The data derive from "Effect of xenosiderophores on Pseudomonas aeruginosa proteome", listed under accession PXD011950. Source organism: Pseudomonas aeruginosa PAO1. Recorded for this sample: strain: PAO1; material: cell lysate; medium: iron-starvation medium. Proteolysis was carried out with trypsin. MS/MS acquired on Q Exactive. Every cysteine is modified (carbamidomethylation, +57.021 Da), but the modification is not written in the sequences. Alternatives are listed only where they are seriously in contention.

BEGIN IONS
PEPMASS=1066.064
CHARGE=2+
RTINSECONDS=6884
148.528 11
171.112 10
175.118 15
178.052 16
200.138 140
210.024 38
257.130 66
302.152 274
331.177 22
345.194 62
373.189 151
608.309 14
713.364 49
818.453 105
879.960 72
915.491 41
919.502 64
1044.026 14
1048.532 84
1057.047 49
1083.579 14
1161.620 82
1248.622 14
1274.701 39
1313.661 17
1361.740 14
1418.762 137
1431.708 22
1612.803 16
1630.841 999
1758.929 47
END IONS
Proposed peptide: GLMAKPDGSIIETPITANFR
Confidence: almost certain
Molecular formula: C94H155N25O29S; Calculated monoisotopic mass: 2130.1143 Da; Cleavages seen: 13 of 19; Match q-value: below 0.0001; Species: Pseudomonas aeruginosa; Precursor neutral mass: 2130.113 Da; Residues the ladder does not order: G1-L2, P6-D7, P14-I15, T16-F19
Assigned peaks: 171.112 (b2), 175.118 (y1), 200.138 (internal AK), 302.152 (b3), 331.177 (internal MAK), 345.194 (a4), 373.189 (b4), 608.309 (y5), 713.364 (b7), 818.453 (y7), 879.960 (y16^2), 915.491 (y17^2), 919.502 (y8), 1048.532 (y9), 1057.047 (precursor-18^2), 1083.579 (b11), 1161.620 (y10), 1274.701 (y11), 1313.661 (b13), 1361.740 (y12), 1418.762 (y13), 1630.841 (y15), 1758.929 (y16)